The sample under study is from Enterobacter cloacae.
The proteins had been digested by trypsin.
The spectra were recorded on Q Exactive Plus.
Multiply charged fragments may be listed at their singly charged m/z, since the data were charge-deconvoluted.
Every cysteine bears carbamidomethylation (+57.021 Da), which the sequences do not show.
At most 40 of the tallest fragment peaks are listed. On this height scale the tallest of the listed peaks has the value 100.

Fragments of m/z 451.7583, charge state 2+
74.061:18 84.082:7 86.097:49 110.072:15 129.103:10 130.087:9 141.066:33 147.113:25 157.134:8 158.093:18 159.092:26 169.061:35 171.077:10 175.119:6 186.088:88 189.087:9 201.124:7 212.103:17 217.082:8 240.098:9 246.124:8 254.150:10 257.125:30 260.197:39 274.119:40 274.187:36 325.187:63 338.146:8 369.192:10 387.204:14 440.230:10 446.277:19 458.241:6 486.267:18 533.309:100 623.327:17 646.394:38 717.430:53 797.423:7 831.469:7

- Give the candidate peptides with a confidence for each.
  ANAISWLK
Confidence: almost certain, 99%

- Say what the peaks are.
  - y1, 147.113
- y2, 260.197
- y3, 446.277
- y4, 533.309
- y5, 646.394
- y6, 717.430
- y7, 831.469
- b2, 186.088
- b3, 257.125
- y1-H2O, 129.103
- y1-NH3, 130.087
- b2-NH3, 169.061
- b3-NH3, 240.098
- a2, 158.093
- int IS, 201.124
- int SW-CO, 246.124
- int SW, 274.119
- int ISW-H2O, 369.192
- int ISW, 387.204
- int AISW, 458.241
- imm. K-NH3, 84.082
- imm. L/I, 86.097
- imm. W, 159.092

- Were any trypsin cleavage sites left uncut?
  There are none.

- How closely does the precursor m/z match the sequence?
  Computed m/z 451.7584, giving -0.1 ppm error.

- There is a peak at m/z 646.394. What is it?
  At m/z 646.394 the ion is y5, which denotes the last 5 residues (ISWLK), charge 1+.